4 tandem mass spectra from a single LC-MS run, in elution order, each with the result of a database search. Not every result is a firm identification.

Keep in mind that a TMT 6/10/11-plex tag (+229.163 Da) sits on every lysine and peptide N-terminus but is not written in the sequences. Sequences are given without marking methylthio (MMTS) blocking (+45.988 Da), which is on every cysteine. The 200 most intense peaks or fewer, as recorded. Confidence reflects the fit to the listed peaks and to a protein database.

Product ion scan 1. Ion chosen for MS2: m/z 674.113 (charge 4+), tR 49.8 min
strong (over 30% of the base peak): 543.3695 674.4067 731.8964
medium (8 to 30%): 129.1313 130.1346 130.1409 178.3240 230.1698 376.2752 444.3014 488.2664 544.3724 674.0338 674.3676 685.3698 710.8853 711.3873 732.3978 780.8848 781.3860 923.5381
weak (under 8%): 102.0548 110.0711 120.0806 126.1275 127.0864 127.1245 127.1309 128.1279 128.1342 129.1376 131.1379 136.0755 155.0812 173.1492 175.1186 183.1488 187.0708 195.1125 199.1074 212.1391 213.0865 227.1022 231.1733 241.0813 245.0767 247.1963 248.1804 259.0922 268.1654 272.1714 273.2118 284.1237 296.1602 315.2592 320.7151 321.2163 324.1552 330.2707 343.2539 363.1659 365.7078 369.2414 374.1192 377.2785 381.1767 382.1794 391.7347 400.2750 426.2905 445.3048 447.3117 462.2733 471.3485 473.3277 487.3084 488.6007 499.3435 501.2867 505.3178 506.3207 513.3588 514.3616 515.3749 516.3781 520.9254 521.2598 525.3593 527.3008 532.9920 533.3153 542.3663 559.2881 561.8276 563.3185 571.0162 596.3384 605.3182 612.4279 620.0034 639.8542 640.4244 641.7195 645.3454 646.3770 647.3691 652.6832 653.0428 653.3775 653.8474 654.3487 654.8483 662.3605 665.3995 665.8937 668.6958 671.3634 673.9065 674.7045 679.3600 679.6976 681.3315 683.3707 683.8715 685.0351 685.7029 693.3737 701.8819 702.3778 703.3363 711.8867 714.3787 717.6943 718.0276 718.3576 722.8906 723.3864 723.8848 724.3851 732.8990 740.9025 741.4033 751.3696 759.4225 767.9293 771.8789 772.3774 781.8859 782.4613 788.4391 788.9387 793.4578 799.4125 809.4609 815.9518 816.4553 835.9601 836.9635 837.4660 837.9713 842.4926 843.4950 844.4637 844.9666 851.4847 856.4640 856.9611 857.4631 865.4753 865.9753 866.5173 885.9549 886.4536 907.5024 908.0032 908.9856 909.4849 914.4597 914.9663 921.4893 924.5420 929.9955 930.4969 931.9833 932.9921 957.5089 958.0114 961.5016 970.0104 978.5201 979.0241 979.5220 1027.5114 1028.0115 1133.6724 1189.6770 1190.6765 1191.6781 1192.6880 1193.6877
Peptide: ITVPPEGPLPSSSPRS[Phospho]PSGLRPR (75%); else ITVPPEGPLPSSS[Phospho]PRSPSGLRPR (15%); else ITVPPEGPLPSS[Phospho]SPRSPSGLRPR (5%)
The fragments leave the site open.
Assigned peaks for the first candidate: E immonium (102.0548) | reporter (126.1275) | int GP-CO (127.0864) | reporter (127.1245) | reporter (127.1309) | reporter (128.1279) | reporter (128.1342) | reporter (129.1313) | reporter (129.1376) | reporter (130.1346) | reporter (130.1409) | reporter (131.1379) | int GP (155.0812) | y_1+ (175.1186) | int EG (187.0708) | int PP (195.1125) | int PE-CO (199.1074) | int PE (227.1022) | tag ion (230.1698) | tag ion isotope (231.1733) | int GPL (268.1654) | y_2+ (272.1714) | int PEG (284.1237) | a_1+ (315.2592) | int PPE (324.1552) | b_1+ (343.2539) | int PPEG (381.1767) | int PPEG isotope (382.1794) | y_7++ (391.7347) | b_2-H2O+ (426.2905) | b_2+ (444.3014) | b_2+ isotope (445.3048) | a_3+ (515.3749) | a_3+ isotope (516.3781) | y_14+++ (520.9254) | y_14+++ isotope (521.2598) | b_3-H2O+ (525.3593) | b_3+ (543.3695) | b_3+ isotope (544.3724) | y_11-H3PO4++ (596.3384) | a_4+ (612.4279) | y_12-H3PO4++ (639.8542) | b_4+ (640.4244) | y_13-H3PO4++ (683.3707) | y_13-H3PO4++ isotope (683.8715) | y_20+++ (717.6943) | y_20+++ isotope (718.0276) | y_20+++ 2nd isotope (718.3576) | y_14-H3PO4++ (731.8964) | y_14-H3PO4++ isotope (732.3978) | y_14-H3PO4++ 2nd isotope (732.8990) | y_14-H2O++ (771.8789) | y_14-NH3++ (772.3774) | y_14++ (780.8848) | y_14++ isotope (781.3860) | y_14++ 2nd isotope (781.8859) | y_7+ (782.4613) | y_15-H3PO4++ (788.4391) | y_15-H3PO4++ isotope (788.9387) | y_16-H3PO4++ (836.9635) | y_16-H3PO4++ isotope (837.4660) | y_16-H3PO4++ 2nd isotope (837.9713) | y_8-H3PO4+ (851.4847) | y_17-H3PO4++ (865.4753) | y_17-H3PO4++ isotope (865.9753) | b_6+ (866.5173) | y_16++ (885.9549) | y_16++ isotope (886.4536) | b_16-H3PO4++ (907.5024) | b_16-H3PO4++ isotope (908.0032) | y_17++ (914.4597) | y_17++ isotope (914.9663) | b_7+ (923.5381) | b_7+ isotope (924.5420) | y_18-H3PO4++ (929.9955) | y_18-H3PO4++ isotope (930.4969) | y_19-H3PO4++ (978.5201) | y_19-H3PO4++ isotope (979.0241) | y_19-H3PO4++ 2nd isotope (979.5220) | y_19++ (1027.5114) | y_19++ isotope (1028.0115) | b_9+ (1133.6724)

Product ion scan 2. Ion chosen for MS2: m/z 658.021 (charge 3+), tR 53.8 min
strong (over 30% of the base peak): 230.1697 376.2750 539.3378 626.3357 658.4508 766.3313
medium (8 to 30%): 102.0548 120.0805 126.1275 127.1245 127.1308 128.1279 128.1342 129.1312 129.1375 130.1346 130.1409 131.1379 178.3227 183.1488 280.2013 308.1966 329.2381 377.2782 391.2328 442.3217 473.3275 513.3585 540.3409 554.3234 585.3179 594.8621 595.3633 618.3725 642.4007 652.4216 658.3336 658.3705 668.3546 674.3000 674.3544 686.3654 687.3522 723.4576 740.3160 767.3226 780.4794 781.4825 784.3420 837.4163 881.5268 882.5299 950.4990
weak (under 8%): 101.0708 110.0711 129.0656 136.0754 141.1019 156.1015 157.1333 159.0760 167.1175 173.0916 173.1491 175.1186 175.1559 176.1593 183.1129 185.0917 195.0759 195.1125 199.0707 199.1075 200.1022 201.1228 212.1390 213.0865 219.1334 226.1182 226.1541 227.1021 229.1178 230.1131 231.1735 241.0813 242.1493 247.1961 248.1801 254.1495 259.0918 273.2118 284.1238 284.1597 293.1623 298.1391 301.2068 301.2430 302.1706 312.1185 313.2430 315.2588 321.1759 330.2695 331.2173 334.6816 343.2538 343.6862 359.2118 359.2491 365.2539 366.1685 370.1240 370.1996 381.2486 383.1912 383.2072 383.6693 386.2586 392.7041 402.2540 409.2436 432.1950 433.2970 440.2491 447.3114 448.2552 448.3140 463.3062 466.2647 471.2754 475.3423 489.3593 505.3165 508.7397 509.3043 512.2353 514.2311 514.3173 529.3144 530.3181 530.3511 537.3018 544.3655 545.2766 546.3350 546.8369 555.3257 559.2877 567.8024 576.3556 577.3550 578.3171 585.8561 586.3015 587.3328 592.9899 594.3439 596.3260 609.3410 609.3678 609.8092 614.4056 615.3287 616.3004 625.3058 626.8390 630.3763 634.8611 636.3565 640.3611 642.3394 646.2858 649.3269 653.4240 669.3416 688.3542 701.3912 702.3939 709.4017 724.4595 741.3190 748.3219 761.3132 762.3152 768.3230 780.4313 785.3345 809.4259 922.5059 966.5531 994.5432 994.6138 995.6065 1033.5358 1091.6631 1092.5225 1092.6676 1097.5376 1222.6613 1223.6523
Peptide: TAS[Phospho]NTPPITGAIYK (95%)
Assigned peaks: reporter (126.1275) | reporter (127.1245) | reporter (127.1308) | reporter (128.1279) | reporter (128.1342) | reporter (129.1312) | reporter (129.1375) | reporter (130.1346) | reporter (130.1409) | reporter (131.1379) | Y immonium (136.0754) | int TGA (230.1131) | tag ion (230.1697) | tag ion isotope (231.1735) | int GAI (242.1493) | int PPI (308.1966) | b_1+ (331.2173) | y_1-NH3+ (359.2491) | y_1+ (376.2750) | y_1+ isotope (377.2782) | b_2+ (402.2540) | int TPPI (409.2436) | int PITGA (440.2491) | int PPITG (466.2647) | b_3-H3PO4+ (471.2754) | int PPITGA (537.3018) | y_2+ (539.3378) | y_2+ isotope (540.3409) | y_8++ (546.3350) | y_8++ isotope (546.8369) | b_4-H3PO4+ (585.3179) | y_9-H2O++ (585.8561) | y_9++ (594.8621) | y_9++ isotope (595.3633) | y_3+ (652.4216) | y_3+ isotope (653.4240) | b_5-H3PO4+ (686.3654) | y_4+ (723.4576) | y_4+ isotope (724.4595) | b_5-H2O+ (766.3313) | b_5-NH3+ (767.3226) | b_5-NH3+ isotope (768.3230) | y_5+ (780.4794) | y_5+ isotope (781.4825) | b_5+ (784.3420) | y_6+ (881.5268) | y_6+ isotope (882.5299) | y_7+ (994.6138) | y_8+ (1091.6631) | y_8+ isotope (1092.6676) | b_11-H3PO4+ (1222.6613)

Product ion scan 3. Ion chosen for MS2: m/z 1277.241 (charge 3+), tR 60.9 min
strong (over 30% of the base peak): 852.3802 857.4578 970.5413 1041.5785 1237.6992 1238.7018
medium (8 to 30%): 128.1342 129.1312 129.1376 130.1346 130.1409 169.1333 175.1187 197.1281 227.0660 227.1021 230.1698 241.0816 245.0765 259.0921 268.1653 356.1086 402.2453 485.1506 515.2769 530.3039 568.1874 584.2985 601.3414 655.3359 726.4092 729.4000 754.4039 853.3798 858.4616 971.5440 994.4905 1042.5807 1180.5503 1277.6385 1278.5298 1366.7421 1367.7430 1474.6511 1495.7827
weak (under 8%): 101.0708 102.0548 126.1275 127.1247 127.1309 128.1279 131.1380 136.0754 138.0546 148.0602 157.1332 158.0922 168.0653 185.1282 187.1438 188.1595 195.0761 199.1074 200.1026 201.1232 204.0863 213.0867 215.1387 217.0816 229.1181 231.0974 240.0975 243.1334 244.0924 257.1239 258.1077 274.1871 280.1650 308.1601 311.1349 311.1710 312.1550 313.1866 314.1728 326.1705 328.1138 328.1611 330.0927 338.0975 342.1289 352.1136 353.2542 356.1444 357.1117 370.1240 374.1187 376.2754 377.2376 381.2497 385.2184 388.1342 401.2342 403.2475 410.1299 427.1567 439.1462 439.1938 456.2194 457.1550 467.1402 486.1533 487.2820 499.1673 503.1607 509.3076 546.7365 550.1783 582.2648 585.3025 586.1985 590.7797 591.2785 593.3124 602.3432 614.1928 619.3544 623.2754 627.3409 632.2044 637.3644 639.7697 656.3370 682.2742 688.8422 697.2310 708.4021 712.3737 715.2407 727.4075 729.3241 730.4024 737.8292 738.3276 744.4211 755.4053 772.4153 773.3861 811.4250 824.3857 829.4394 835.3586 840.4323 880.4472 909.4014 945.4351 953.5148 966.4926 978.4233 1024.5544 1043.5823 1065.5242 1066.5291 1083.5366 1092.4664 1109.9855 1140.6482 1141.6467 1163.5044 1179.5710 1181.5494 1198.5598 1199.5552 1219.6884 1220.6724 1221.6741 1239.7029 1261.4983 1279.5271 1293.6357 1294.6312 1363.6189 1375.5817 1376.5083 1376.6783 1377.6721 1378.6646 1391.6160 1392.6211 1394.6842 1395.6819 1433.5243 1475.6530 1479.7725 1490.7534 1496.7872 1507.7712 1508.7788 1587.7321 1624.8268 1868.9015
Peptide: GNNS[Phospho]AVGS[Phospho]NADLTIEEDEEEEPVALQQAQQVR (99%)
Assigned peaks: Q immonium (101.0708) | E immonium (102.0548) | reporter (126.1275) | reporter (127.1247) | reporter (127.1309) | reporter (128.1279) | reporter (128.1342) | reporter (129.1312) | reporter (129.1376) | reporter (130.1346) | reporter (130.1409) | reporter (131.1380) | int AL-CO (157.1332) | y_1-NH3+ (158.0922) | int PV-CO (169.1333) | y_1+ (175.1187) | int AL (185.1282) | int LT-CO (187.1438) | int PV (197.1281) | int EP-CO (199.1074) | int QA (200.1026) | int DL-CO (201.1232) | int LT (215.1387) | int ED-CO (217.0816) | int ED-H2O (227.0660) | int EP (227.1021) | int DL (229.1181) | tag ion (230.1698) | int EE-CO (231.0974) | int EE-H2O (241.0816) | int IE (243.1334) | int ED (245.0765) | int QQ (257.1239) | int EE (259.0921) | int PVA (268.1653) | y_2+ (274.1871) | int EPV-H2O (308.1601) | int ALQ (313.1866) | int EPV (326.1705) | int QQA (328.1611) | int EED-H2O (356.1086) | int EEP (356.1444) | int EED-H2O isotope (357.1117) | int EEE-H2O (370.1240) | int EED (374.1187) | int PVAL (381.2497) | y_3-NH3+ (385.2184) | int EEE (388.1342) | b_2+ (401.2342) | y_3+ (402.2453) | y_3+ isotope (403.2475) | int QQAQ (456.2194) | a_3+ (487.2820) | int EEDE (503.1607) | int PVALQ (509.3076) | b_3+ (515.2769) | y_4+ (530.3039) | b_4-H3PO4+ (584.2985) | b_4-H3PO4+ isotope (585.3025) | y_5+ (601.3414) | y_5+ isotope (602.3432) | y_11++ (619.3544) | int PVALQQ (637.3644) | b_5-H3PO4+ (655.3359) | b_5-H3PO4+ isotope (656.3370) | b_4+ (682.2742) | y_6-NH3+ (712.3737) | y_6+ (729.4000) | y_6+ isotope (730.4024) | b_6-H3PO4+ (754.4039) | b_6-H3PO4+ isotope (755.4053) | b_7-H3PO4+ (811.4250) | a_6+ (824.3857) | b_6-NH3+ (835.3586) | y_7-NH3+ (840.4323) | b_6+ (852.3802) | b_6+ isotope (853.3798) | y_7+ (857.4578) | y_7+ isotope (858.4616) | b_7+ (909.4014) | y_8-NH3+ (953.5148) | y_8+ (970.5413) | y_8+ isotope (971.5440) | b_8-H3PO4+ (978.4233) | y_9-NH3+ (1024.5544) | y_9+ (1041.5785) | y_9+ isotope (1042.5807) | y_9+ 2nd isotope (1043.5823) | b_9-H3PO4+ (1092.4664) | y_10+ (1140.6482) | y_10+ isotope (1141.6467) | b_10-H3PO4+ (1163.5044) | y_11-NH3+ (1220.6724) | y_11-NH3+ isotope (1221.6741) | y_11+ (1237.6992) | y_11+ isotope (1238.7018) | y_11+ 2nd isotope (1239.7029) | y_12+ (1366.7421) | y_12+ isotope (1367.7430) | b_11+ (1376.5083) | b_12-H3PO4+ (1391.6160) | b_12-H3PO4+ isotope (1392.6211) | y_13+ (1495.7827) | y_13+ isotope (1496.7872) | y_14+ (1624.8268) | y_16+ (1868.9015)

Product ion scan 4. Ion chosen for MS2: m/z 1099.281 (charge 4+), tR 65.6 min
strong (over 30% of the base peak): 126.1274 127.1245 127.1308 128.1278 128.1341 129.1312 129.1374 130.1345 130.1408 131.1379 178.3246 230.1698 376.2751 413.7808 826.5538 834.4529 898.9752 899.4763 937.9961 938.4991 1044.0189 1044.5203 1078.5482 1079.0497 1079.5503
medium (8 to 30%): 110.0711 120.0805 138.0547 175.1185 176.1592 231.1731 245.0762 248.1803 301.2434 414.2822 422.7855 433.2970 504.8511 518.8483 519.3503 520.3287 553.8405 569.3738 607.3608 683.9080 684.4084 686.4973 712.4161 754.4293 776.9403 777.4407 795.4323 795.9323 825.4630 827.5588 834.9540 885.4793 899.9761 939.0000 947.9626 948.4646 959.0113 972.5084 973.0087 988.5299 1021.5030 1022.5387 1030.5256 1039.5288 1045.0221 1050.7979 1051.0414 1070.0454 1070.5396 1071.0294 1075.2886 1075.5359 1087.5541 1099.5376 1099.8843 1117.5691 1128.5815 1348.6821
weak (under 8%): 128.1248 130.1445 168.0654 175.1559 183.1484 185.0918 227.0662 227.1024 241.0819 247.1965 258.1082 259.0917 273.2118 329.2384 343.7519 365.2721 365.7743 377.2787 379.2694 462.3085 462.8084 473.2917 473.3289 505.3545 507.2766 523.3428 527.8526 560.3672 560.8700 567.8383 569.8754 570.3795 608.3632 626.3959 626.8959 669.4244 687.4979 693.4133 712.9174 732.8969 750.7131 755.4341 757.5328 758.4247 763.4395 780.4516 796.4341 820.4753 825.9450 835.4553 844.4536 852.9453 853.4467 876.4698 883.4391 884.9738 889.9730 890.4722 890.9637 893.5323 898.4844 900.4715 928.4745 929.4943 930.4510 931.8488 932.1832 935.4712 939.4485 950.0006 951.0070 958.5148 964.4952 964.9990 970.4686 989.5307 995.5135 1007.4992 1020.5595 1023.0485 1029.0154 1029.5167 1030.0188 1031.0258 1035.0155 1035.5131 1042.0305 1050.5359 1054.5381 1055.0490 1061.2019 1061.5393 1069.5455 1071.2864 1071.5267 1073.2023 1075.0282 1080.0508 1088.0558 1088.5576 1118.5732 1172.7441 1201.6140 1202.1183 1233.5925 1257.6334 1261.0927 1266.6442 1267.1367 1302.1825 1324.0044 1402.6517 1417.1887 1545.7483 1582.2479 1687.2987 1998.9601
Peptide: VKAS[Phospho]PITNDGEDEFVPS[Phospho]DGLDKDEYAFSSGK (99%)
Assigned peaks: F immonium (120.0805) | reporter (126.1274) | reporter (127.1245) | reporter (127.1308) | reporter (128.1248) | reporter (128.1278) | reporter (128.1341) | reporter (129.1312) | reporter (129.1374) | reporter (130.1345) | reporter (130.1408) | reporter (130.1445) | reporter (131.1379) | int ED-H2O (227.0662) | tag ion (230.1698) | tag ion isotope (231.1731) | int ED (245.0762) | a_1+ (301.2434) | b_1+ (329.2384) | b_2++ (343.7519) | y_1+ (376.2751) | y_1+ isotope (377.2787) | b_3++ (379.2694) | b_4-H3PO4++ (413.7808) | b_4-H3PO4++ isotope (414.2822) | y_2+ (433.2970) | b_5-H3PO4++ (462.3085) | b_5-H3PO4++ isotope (462.8084) | int DK (473.2917) | b_6-H3PO4++ (518.8483) | b_6-H3PO4++ isotope (519.3503) | y_3+ (520.3287) | b_6++ (567.8383) | b_7-H3PO4++ (569.3738) | b_7-H3PO4++ isotope (569.8754) | b_7-H3PO4++ 2nd isotope (570.3795) | y_4+ (607.3608) | y_4+ isotope (608.3632) | b_8-H3PO4++ (626.3959) | b_8-H3PO4++ isotope (626.8959) | b_9-H3PO4++ (683.9080) | b_9-H3PO4++ isotope (684.4084) | b_2+ (686.4973) | b_2+ isotope (687.4979) | b_10-H3PO4++ (712.4161) | b_10-H3PO4++ isotope (712.9174) | b_9++ (732.8969) | y_5+ (754.4293) | y_5+ isotope (755.4341) | b_3+ (757.5328) | b_11-H3PO4++ (776.9403) | b_11-H3PO4++ isotope (777.4407) | y_10++ (795.4323) | y_10++ isotope (795.9323) | y_10++ 2nd isotope (796.4341) | y_6+ (825.4630) | b_4-H3PO4+ (826.5538) | b_4-H3PO4+ isotope (827.5588) | b_12-H3PO4++ (834.4529) | b_12-H3PO4++ isotope (834.9540) | b_12-H3PO4++ 2nd isotope (835.4553) | y_11++ (852.9453) | y_11++ isotope (853.4467) | b_12++ (883.4391) | b_13-H3PO4++ (898.9752) | b_13-H3PO4++ isotope (899.4763) | b_13-H3PO4++ 2nd isotope (899.9761) | b_13-H3PO4++ 3rd isotope (900.4715) | y_13++ (937.9961) | y_13++ isotope (938.4991) | y_13++ 2nd isotope (939.0000) | b_13-NH3++ (939.4485) | b_13++ (947.9626) | b_13++ isotope (948.4646) | b_14-H3PO4++ (972.5084) | b_14-H3PO4++ isotope (973.0087) | y_7+ (988.5299) | y_7+ isotope (989.5307) | y_14++ (995.5135) | b_14++ (1021.5030) | y_16-H3PO4++ (1078.5482) | y_16-H3PO4++ isotope (1079.0497) | y_16-H3PO4++ 2nd isotope (1079.5503) | y_16-H3PO4++ 3rd isotope (1080.0508) | y_8+ (1117.5691) | y_8+ isotope (1118.5732) | y_18-H3PO4++ (1201.6140) | y_18-H3PO4++ isotope (1202.1183)

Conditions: This one is from Mus musculus. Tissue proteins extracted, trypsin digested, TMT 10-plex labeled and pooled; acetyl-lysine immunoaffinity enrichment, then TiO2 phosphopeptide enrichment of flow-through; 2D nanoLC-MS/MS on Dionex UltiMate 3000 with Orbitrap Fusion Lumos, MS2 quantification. Enzymatic digestion was performed using trypsin. Mass spectrometer used: Orbitrap Fusion Lumos.